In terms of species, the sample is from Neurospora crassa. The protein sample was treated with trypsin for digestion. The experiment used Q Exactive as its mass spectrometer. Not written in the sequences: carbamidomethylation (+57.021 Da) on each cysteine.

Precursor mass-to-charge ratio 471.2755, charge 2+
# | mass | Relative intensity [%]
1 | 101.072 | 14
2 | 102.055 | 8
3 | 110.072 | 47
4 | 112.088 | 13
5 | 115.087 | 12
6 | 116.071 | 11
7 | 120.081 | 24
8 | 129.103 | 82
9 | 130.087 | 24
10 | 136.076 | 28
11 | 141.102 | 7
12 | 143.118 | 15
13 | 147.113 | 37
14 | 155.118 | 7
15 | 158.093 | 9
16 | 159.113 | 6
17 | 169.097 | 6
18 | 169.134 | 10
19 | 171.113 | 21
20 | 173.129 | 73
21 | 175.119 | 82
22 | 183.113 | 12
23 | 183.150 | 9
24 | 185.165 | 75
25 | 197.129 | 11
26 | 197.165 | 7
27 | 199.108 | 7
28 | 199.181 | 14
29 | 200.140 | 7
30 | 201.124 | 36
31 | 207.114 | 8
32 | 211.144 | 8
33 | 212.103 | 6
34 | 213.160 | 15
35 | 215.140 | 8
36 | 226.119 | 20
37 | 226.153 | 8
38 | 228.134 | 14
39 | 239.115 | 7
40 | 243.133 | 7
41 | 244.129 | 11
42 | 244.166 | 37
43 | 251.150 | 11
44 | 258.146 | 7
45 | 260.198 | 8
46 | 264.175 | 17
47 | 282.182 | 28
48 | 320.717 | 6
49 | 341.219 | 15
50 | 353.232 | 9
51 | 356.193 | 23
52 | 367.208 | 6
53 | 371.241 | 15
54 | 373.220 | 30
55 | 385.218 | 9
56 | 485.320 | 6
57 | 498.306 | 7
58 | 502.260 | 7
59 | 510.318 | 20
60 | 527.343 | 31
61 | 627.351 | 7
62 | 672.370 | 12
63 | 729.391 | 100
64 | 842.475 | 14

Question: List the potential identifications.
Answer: VLGGLEPTR
Match probability: 0.99

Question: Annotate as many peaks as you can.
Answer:
102.055  imm E
112.088  imm R-NH3
158.093  y1-NH3
175.119  y1
185.165  a2
213.160  b2
228.134  LGG internal
341.219  LGGL internal
356.193  y3-NH3
373.220  y3
502.260  y4
672.370  y6
729.391  y7
842.475  y8